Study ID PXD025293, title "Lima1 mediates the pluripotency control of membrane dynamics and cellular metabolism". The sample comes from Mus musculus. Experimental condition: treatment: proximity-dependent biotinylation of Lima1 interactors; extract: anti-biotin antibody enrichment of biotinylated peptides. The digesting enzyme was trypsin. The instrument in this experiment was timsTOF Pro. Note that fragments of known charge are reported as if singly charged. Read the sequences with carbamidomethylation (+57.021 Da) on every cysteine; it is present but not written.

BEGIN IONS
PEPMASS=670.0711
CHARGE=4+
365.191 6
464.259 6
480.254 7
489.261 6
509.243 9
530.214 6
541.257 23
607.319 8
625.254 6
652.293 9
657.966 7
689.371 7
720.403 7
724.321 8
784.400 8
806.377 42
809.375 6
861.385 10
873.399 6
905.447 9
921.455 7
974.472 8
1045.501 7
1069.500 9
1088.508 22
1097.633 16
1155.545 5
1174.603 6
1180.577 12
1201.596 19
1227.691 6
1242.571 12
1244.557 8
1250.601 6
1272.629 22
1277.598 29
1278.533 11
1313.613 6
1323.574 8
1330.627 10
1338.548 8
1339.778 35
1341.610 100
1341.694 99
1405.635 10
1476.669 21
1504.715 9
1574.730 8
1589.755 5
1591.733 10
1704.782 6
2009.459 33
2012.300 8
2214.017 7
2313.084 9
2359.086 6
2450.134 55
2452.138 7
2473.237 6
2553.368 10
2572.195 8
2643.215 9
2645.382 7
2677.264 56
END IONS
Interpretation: NIHVATAHEDLAYSSYVHQYSSGK
Posterior probability: 99%
Modified residues: none
Formula: C118H173N33O39
Calculated monoisotopic mass: 2676.2568 Da
Precursor error: -0.6 ppm
Share of listed intensity explained: 39%
Bond coverage: 12 of 23
Protein match: Amyloid protein-binding protein 2 (Appbp2, Q9DAX9)
Measured neutral mass: 2676.255 Da
Peaks accounted for:
365.19 → b3
464.26 → b4
541.26 → y5
652.29 → y6-NH3
689.37 → b7-H2O
806.38 → y7
905.45 → y8
1088.51 → b10
1155.55 → y10
1201.60 → b11
1242.57 → y11
1272.63 → b12
1405.64 → y12
1476.67 → y13
1504.72 → b14-H2O
1589.76 → y14
1591.73 → b15-H2O
1704.78 → y15
2214.02 → y20
2313.08 → y21
2450.13 → y22
2677.26 → p